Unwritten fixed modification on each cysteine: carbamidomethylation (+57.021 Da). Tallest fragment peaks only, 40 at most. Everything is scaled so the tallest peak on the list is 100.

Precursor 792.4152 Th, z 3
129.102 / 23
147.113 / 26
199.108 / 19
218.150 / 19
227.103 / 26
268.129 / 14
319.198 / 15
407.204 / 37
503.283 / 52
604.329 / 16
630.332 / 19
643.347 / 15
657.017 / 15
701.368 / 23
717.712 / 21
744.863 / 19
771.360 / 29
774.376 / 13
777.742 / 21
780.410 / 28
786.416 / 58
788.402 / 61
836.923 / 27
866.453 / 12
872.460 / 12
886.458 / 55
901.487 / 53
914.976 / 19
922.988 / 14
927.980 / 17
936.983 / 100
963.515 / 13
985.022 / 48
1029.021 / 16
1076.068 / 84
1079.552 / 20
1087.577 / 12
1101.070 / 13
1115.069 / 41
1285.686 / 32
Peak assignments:
147.113  y1 +K
218.150  y2 +A
319.198  y3 +T
503.283  y5 +PS
604.329  y6 +T
985.022  y21++
657.017  y21+++
407.204  b3 +SYR
744.863  b15++
836.923  b17++ +LA
886.458  b18++ +V
936.983  b19++ +T
1029.021  b21++ +PS
1079.552  b22++ +T
1115.069  b23++ +A
129.102  y1-H2O
927.980  b19-H2O++
786.416  parent-H2O+++
199.108  internal-TP
Sequences that fit:
1) SYRPPGGSGIGRSSELAVTPSTAK | probable, 90%
PTMs: none; Formula: C101H167N31O35; Matched intensity: 54%; Bonds covered: 8 of 23

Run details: Experimental condition: run type: standard. Acquired with HCD fragmentation. These are synthetic peptides, not a digest.